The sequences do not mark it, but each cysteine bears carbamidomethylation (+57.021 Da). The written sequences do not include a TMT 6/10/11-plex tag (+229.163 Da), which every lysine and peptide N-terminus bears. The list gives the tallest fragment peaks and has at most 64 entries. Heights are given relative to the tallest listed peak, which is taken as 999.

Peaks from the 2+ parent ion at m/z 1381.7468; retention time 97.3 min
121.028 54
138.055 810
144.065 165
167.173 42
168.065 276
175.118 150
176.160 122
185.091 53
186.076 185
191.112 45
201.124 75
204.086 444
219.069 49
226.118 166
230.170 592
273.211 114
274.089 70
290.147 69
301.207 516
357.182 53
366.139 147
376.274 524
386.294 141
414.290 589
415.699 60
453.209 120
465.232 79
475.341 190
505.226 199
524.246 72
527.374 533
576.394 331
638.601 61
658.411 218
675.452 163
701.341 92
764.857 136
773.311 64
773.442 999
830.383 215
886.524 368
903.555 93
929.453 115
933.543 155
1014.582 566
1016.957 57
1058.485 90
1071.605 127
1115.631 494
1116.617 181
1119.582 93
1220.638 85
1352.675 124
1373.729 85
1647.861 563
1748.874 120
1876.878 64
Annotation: 201.124 -> internal-VT, 226.118 -> internal-PQ, 230.170 -> whole tag, 273.211 -> a1+, 301.207 -> b1+, 376.274 -> y1+, 386.294 -> a2+, 414.290 -> b2+, 475.341 -> y2+, 527.374 -> b3+, 576.394 -> y3+, 658.411 -> b4+, 675.452 -> y4+, 773.442 -> b5+, 886.524 -> b6+, 933.543 -> y6+, 1014.582 -> b7+, 1115.631 -> b8+, 1647.861 -> y13+
Matches:
1) AIIMDLQTPQTTTADEEVTVK	99%
PTMs: only the fixed ones; Chemical formula: C114[13C]8H206N26[15N]2O41S; Mass error: -1.3 ppm; Bonds covered: 13 of 20; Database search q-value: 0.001; From protein: Prolactin-inducible protein homolog (PIP, F6V6R7); Position in protein: 35-55; Observed mass: 2761.479 Da; Order not shown by the fragments: P9-D15

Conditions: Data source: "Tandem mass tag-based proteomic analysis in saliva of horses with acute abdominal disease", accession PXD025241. The sample was obtained from Equus caballus. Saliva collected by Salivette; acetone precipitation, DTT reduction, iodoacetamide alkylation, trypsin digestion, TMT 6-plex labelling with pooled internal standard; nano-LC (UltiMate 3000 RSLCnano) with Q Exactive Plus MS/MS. Sample conditions: material: saliva; mixed conditions: acute abdominal disease and healthy horses with pooled internal standard. Enzyme: trypsin. Instrument: Q Exactive Plus.